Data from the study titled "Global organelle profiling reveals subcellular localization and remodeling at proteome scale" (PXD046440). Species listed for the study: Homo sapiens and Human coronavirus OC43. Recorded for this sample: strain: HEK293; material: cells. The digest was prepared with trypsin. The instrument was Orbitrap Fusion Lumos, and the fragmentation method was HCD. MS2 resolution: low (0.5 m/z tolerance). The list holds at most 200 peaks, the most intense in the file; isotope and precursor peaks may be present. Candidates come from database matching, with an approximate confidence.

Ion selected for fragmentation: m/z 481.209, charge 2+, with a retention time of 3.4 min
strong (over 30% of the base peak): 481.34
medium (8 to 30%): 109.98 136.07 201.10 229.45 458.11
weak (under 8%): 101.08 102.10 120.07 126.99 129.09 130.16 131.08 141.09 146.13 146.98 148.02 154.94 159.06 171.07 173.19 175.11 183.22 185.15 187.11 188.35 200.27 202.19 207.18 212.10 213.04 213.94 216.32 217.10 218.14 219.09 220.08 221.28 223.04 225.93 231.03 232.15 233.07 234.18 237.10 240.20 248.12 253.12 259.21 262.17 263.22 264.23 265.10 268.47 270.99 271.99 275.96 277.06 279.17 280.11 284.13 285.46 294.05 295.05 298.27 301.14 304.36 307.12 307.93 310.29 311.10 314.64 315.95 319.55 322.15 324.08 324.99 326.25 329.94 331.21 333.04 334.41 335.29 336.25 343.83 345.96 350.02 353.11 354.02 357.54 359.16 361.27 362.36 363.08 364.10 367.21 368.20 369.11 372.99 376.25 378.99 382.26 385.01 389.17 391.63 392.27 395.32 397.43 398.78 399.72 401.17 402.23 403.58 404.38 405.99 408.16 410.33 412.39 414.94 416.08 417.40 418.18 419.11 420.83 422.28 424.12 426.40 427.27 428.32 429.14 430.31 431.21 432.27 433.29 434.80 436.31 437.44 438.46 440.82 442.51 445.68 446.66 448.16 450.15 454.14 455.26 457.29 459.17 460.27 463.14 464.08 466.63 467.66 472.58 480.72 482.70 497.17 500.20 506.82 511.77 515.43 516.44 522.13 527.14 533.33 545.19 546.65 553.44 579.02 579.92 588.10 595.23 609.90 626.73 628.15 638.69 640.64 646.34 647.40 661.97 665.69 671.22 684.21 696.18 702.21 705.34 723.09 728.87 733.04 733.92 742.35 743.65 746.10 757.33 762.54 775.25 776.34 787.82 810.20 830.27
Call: DAETDGPEK, probability 0.99
Modified residues: none; Chemical formula: C38H60N10O19; Share of listed intensity explained: 10%; Bond coverage: 5 of 8; Protein: Pumilio homolog 2 (PUM2, Q8TB72); Neutral mass: 960.403 Da; Stretches of unproven order: D1-A2, G6-E8
Assignments: y1-18 = 129.09; y1 = 146.98; a2 = 159.06; b2 = 187.11; y4 = 430.31; y4 M+1 = 431.21; parent-18^2+ = 472.58; y5 = 545.19; y6 = 646.34; y6 M+1 = 647.40; y7 = 775.25; y7 M+1 = 776.34